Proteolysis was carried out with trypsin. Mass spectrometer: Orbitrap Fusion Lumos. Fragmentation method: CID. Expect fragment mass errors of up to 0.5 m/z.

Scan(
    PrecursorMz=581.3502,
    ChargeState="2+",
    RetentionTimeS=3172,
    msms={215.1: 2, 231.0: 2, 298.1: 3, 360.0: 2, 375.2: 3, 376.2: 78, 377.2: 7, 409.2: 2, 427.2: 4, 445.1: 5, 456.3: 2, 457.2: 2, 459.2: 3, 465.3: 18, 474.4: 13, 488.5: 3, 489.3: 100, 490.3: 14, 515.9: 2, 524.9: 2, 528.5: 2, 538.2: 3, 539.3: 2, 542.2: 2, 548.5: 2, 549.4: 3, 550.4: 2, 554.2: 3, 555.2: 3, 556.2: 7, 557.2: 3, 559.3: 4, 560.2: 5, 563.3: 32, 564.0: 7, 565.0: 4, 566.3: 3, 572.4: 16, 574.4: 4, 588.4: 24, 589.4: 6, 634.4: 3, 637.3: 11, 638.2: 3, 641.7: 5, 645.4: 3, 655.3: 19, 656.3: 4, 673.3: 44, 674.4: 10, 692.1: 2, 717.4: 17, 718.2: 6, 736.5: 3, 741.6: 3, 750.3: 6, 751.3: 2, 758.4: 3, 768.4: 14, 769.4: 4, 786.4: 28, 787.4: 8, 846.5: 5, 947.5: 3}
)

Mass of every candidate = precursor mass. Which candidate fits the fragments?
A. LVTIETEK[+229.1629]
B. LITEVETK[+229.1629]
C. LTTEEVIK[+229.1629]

C - LTTEEVIK[+229.1629]. Matching the b and y ions to the spectrum gives 5 for A, 5 for B and 13 for C.

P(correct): 99%
Interpreted peaks: 215.1 is b2 | 298.1 is b3-H2O | 376.2 is y1 | 377.2 is y1 M+1 | 427.2 is b4-H2O | 445.1 is b4 | 465.3 is y6-H2O^2+ | 474.4 is y6^2+ | 489.3 is y2 | 490.3 is y2 M+1 | 556.2 is b5-H2O | 557.2 is b5-H2O M+1 | 572.4 is precursor-H2O^2+ | 574.4 is b5 | 588.4 is y3 | 589.4 is y3 M+1 | 655.3 is b6-H2O | 656.3 is b6-H2O M+1 | 673.3 is b6 | 674.4 is b6 M+1 | 717.4 is y4 | 758.4 is a7 | 768.4 is b7-H2O | 769.4 is b7-H2O M+1 | 786.4 is b7 | 787.4 is b7 M+1 | 846.5 is y5 | 947.5 is y6